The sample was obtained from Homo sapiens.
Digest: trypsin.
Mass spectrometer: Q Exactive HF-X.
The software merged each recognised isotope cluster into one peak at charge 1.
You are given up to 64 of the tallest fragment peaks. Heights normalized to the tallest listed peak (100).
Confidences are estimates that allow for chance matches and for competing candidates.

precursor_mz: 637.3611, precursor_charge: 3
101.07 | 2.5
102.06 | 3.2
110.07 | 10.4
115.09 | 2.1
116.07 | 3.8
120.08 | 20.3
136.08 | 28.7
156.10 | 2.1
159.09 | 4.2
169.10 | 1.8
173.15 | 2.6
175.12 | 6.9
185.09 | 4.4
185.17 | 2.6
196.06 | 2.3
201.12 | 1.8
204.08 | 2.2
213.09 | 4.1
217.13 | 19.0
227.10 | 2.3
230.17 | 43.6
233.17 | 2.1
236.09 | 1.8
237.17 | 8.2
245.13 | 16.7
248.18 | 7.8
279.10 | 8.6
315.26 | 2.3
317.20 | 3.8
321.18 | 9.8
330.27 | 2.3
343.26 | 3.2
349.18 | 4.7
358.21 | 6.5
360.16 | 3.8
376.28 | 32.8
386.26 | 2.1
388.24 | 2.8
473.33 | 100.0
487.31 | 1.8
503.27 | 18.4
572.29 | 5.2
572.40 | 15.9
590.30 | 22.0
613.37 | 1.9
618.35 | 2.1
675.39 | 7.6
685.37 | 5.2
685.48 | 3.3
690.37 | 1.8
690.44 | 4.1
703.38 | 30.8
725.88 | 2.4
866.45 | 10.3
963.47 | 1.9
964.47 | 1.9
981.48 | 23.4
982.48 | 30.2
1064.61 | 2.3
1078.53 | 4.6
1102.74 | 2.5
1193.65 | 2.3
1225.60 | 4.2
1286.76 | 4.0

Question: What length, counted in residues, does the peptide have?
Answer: 13 residues.

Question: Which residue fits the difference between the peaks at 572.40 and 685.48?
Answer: Subtraction gives 113.08, which matches the residue mass of leucine or isoleucine (L/I) (113.08).

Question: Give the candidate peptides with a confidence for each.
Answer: (tmt)-SADSLYDPFIVPK(tmt) (0.99)

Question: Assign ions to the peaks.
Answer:
120.08	Imm-F
136.08	Imm-Y
185.09	int(DP-CO)
201.12	int(SL)
213.09	int(DP)
217.13	int(PF-CO)
230.17	tag ion
237.17	y2++
245.13	int(PF)
279.10	int(YD)
317.20	b1
358.21	int(PFI)
360.16	int(DPF)
376.28	y1
388.24	b2
473.33	y2
503.27	b3
572.29	b4-H2O
572.40	y3
590.30	b4
675.39	a5
685.37	b5-H2O
685.48	y4
703.38	b5
866.45	b6
963.47	b7-H2O
964.47	b7-H2O iso1
981.48	b7
1078.53	b8
1225.60	b9

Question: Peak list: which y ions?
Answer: y1, y2, y3 and y4.